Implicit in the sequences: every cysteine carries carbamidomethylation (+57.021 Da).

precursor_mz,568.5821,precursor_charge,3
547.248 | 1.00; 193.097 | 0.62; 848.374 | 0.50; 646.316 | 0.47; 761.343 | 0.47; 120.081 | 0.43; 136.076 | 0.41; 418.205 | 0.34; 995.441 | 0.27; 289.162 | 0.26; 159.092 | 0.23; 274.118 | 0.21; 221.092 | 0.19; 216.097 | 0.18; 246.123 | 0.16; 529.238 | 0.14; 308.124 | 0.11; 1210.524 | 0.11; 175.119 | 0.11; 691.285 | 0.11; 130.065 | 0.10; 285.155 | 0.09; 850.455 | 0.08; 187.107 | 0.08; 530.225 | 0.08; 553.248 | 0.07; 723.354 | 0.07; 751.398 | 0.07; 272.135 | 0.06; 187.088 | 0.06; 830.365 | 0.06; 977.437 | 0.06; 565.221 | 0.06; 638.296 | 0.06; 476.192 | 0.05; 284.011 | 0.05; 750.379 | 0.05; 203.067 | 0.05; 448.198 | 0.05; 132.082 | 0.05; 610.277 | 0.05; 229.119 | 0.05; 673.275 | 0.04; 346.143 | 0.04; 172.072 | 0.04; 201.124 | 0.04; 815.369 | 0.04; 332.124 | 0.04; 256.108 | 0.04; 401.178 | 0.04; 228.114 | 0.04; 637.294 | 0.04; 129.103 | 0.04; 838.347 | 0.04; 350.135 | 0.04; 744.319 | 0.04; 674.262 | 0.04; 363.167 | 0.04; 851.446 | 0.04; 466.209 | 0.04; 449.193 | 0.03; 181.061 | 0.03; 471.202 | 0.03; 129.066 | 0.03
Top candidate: GYSWSQFSDVEENR, 99%
Chemical formula: C74H102N20O27
Calculated mass: 1702.7223 Da
Error: +1.3 ppm
Intensity explained: 84%
Backbone bonds with an ion: 11 of 13
Protein match: Bcl-2-like protein 1 (BCL2L1, Q07817)
Location: 21-34
Protein's organism: Homo sapiens
Precursor neutral mass: 1702.724 Da
Assignments:
  175.119 y1+
  289.162 y2+
  418.205 y3+
  547.248 y4+
  646.316 y5+
  761.343 y6+
  848.374 y7+
  995.441 y8+
  1210.524 y10+
  466.209 y11+++
  221.092 b2+
  308.124 b3+
  272.135 y2-NH3+
  401.178 y3-NH3+
  529.238 y4-H2O+
  530.225 y4-NH3+
  744.319 y6-NH3+
  830.365 y7-H2O+
  977.437 y8-H2O+
  553.248 y9-H2O++
  476.192 b4-H2O+
  691.285 b6-H2O+
  838.347 b7-H2O+
  193.097 a2+
  201.124 VE-CO internal
  203.067 SD internal
  216.097 SQ internal
  229.119 VE internal
  246.123 SW-CO internal
  256.108 SW-H2O internal
  274.118 SW internal
  332.124 FSD-H2O internal
  350.135 FSD internal
  363.167 SQF internal
  120.081 F immonium
  136.076 Y immonium
  159.092 W immonium

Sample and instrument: Species: Homo sapiens. The protease used was trypsin. The peptide ions were fragmented by HCD.